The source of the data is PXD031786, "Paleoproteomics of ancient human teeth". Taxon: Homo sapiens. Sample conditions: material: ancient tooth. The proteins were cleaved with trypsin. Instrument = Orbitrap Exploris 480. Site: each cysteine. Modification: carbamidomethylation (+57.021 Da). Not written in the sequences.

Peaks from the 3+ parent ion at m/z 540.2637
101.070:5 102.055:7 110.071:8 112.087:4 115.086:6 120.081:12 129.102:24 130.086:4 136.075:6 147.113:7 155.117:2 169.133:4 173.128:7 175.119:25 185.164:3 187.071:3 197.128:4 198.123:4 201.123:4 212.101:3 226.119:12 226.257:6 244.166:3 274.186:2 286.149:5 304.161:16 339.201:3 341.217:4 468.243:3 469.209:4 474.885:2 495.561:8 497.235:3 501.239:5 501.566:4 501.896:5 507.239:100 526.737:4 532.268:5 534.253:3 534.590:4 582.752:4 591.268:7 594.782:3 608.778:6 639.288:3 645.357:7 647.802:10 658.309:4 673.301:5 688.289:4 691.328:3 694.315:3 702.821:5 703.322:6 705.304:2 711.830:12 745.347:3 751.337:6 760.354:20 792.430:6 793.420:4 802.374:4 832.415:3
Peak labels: 175.12: y1 +R, 304.16: y2 +E, 591.27: y5 +SAE, 802.37: y7 +PN, 647.80: y11^2, 711.83: y12^2 +Q, 474.89: y12^3, 760.35: y13^2 +P, 507.24: y13^3, 197.13: b2 +VP, 286.15: y2-H2O, 688.29: y6-NH3, 582.75: y10-NH3^2, 639.29: y11-NH3^2, 702.82: y12-H2O^2, 703.32: y12-NH3^2, 169.13: a2, 534.25: precursor-H2O^3, 534.59: precursor-NH3^3, 339.20: int. PQL, 101.07: immonium Q, 102.06: immonium E, 112.09: immonium R-NH3
ID: VPQLEIVPNSAEER + a calcium ion in place of two protons (+37.947 Da) (site open) 0.90
Organism: Bos taurus